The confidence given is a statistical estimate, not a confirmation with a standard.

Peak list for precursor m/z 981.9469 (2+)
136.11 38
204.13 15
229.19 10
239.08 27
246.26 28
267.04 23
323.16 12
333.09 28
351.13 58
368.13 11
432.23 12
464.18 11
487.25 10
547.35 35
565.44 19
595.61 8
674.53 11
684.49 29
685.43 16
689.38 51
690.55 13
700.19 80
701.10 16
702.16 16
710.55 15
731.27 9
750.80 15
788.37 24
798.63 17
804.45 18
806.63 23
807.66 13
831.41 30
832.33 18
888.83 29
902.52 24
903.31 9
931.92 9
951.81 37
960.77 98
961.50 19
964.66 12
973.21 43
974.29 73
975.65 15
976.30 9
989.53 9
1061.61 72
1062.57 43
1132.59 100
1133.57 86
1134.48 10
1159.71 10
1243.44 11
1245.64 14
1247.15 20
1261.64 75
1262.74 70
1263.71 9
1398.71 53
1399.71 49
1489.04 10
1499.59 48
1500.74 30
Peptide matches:
1) [Carbamyl]-GSYLTHEASGLDEQGEAR, probability 0.70
Neutral mass: 1961.879 Da
Matched peaks:
ion	m/z
y2 +AR	246.26
y4 +GE	432.23
y6 +EQ	689.38
y7 +D	804.45
y10 +SGL	1061.61
y11 +A	1132.59
y12 +E	1261.64
y13 +H	1398.71
y13^2	700.19
y14 +T	1499.59
y17^2 +SYL	931.92
b3 +[Carbamyl]-GSY	351.13
b4 +L	464.18
b5 +T	565.44
b7 +HE	831.41
b8 +A	902.52
b9 +S	989.53
b11 +GL	1159.71
y2-17	229.19
b3-18	333.09
b5-18	547.35
b6-18	684.49
a3	323.16
a9	961.50
precursor-18^2	973.21
immonium Y	136.11
b6-18 M+1	685.43
y6 M+1	690.55
b7 M+1	832.33
y10 M+1	1062.57
y11 M+1	1133.57
y12 M+1	1262.74
y13 M+1	1399.71
y14 M+1	1500.74

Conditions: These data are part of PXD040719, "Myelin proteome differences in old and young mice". The sample is from Mus musculus. Conditions of this sample: strain: C57BL/6J; material: sciatic nerve myelin fraction (pooled nerves); extract: myelin isolated by sucrose gradient ultracentrifugation. Enzyme used for proteolysis: trypsin. The spectra come from Orbitrap Fusion Lumos, and fragmentation was by HCD. Expect fragment mass errors of up to 0.5 m/z.